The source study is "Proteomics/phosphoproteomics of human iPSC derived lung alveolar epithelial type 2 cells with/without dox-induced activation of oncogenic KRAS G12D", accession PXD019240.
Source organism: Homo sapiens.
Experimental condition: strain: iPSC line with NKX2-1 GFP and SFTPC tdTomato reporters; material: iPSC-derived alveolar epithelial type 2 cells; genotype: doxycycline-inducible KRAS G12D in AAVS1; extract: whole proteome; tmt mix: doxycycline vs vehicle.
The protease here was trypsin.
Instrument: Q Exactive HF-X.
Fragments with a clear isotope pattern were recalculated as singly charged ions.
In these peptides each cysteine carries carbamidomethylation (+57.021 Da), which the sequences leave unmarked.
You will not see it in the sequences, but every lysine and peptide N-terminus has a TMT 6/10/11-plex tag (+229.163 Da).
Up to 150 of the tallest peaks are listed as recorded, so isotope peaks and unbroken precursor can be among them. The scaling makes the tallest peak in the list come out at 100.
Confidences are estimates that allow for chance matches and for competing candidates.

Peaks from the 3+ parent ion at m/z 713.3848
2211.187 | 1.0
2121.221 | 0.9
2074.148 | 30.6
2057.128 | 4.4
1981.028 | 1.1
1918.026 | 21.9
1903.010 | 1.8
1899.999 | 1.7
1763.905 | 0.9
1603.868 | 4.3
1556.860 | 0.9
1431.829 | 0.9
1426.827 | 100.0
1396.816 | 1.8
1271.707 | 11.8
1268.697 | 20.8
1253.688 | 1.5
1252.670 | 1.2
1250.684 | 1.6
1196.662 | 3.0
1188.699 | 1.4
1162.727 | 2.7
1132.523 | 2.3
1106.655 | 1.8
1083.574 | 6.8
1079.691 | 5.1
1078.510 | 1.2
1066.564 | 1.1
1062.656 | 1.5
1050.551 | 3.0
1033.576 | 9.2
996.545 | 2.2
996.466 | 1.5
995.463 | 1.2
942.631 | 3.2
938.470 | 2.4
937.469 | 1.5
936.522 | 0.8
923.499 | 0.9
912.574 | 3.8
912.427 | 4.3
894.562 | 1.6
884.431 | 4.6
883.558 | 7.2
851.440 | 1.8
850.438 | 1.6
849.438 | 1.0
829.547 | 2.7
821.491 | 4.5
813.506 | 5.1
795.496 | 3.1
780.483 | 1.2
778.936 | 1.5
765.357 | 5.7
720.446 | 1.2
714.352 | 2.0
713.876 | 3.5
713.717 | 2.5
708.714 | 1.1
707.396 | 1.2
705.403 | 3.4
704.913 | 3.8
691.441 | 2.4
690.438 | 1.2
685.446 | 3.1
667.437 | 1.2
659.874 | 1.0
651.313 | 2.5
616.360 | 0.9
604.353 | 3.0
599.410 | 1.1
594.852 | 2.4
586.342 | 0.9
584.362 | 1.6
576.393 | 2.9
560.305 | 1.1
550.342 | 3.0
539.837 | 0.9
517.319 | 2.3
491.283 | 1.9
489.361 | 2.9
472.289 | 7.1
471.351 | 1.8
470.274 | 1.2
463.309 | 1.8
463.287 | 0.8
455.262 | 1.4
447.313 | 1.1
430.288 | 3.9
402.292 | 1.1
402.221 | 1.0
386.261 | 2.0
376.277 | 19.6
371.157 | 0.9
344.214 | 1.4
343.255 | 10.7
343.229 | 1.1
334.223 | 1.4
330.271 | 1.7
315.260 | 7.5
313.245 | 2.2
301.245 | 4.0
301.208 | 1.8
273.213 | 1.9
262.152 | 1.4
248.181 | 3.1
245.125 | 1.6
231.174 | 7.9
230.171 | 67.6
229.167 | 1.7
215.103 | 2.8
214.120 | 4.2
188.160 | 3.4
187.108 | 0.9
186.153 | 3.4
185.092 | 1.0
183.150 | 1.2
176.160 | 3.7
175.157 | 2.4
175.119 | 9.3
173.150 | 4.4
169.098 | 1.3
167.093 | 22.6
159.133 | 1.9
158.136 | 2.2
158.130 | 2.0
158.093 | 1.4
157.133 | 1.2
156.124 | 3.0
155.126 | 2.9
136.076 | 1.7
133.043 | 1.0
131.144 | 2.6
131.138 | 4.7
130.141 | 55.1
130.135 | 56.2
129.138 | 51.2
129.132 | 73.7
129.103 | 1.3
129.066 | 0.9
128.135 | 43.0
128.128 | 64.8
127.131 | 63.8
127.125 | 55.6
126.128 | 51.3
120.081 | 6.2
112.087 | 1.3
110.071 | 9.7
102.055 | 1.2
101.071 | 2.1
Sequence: GGFCNFM(ox)HLKPISR (0.90)
Modifications: oxidation on M7
Molecular formula: C90[13C]8H154N24[15N]2O23S2
Precursor error: -0.2 ppm
Bonds covered: 12 of 13
Protein match: Splicing factor U2AF 35 kDa subunit (U2AF1, Q01081)
Location: 166-179
Peaks accounted for:
- 129.132: reporter
- 230.171: cleaved tag
- 128.128: reporter
- 127.131: reporter
- 130.135: reporter
- 127.125: reporter
- 130.141: reporter
- 126.128: reporter
- 129.138: reporter
- 128.135: reporter
- 110.071: H immonium
- 175.119: y1
- 231.174: cleaved tag M+1
- 472.289: y4
- 120.081: F immonium
- 765.357: b5
- 1079.691: y7
- 131.138: reporter
- 884.431: a6
- 912.427: b6
- 942.631: y6
- 829.547: y5
- 1162.727: y8-CH4SO
- 131.144: reporter
- 651.313: b4
- 1132.523: b8-CH4SO
- 491.283: b3
- 463.309: y6-NH3 2+
- 245.125: y2-NH3
- 996.466: b7-CH4SO M+1
- 1062.656: y7-NH3
- 262.152: y2
- 455.262: y4-NH3
- 158.093: y1-NH3
- 344.214: b2
- 112.087: R-NH3 immonium
- 995.463: b7-CH4SO
- 133.043: C(cam) immonium
- 1763.905: b11
- 463.287: a3